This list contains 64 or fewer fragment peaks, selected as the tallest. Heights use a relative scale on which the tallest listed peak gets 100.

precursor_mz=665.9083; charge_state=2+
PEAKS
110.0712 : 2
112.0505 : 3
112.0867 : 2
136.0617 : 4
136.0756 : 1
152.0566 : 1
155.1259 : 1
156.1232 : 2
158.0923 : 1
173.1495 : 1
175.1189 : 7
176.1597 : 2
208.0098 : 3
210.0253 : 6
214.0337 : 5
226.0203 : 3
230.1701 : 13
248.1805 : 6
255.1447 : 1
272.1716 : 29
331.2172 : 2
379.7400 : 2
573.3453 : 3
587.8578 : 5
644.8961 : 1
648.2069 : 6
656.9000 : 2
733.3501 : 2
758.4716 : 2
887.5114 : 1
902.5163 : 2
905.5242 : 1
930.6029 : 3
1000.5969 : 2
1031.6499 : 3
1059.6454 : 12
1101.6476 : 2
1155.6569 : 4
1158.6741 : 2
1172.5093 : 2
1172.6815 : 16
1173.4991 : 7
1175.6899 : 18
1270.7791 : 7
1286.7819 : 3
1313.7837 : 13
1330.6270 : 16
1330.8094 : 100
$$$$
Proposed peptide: (+229.16)-TLEK(+229.16)EPR
Probability: 99%
Mods: a TMT 6/10/11-plex tag on the N-terminus and a TMT 6/10/11-plex tag on K4
Chemical formula: C53[13C]8H105N13[15N]2O17
Theoretical neutral mass: 1329.8022 Da
Explained intensity: 56%
Backbone bonds with an ion: 6 of 6
Source protein: Peroxiredoxin-like 2A (PRXL2A, Q9BRX8)
Location: 56-62
Precursor neutral mass: 1329.802 Da
Annotated peaks: parent+ = 1330.8094; y2+ = 272.1716; whole tag = 230.1701; b5+ = 1059.6454; y1+ = 175.1189; b4+ = 930.6029; b3+ = 573.3453; a5+ = 1031.6499; y6+ = 1000.5969; parent-H2O++ = 656.9000; b1+ = 331.2172; Imm-R-NH3 = 112.0867; y4+ = 758.4716; y4++ = 379.7400; y5+ = 887.5114; y1-NH3+ = 158.0923; y2-NH3+ = 255.1447

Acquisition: Source organism: Homo sapiens. Recorded for this sample: material: esophageal biopsy; multiplexed: Barrett's esophagus, paired adjacent normal and non-Barrett's control biopsies. Enzymatic digestion was performed using trypsin. Note that the instrument was Q Exactive HF-X. Charge deconvolution was applied to those fragments whose charge was readable.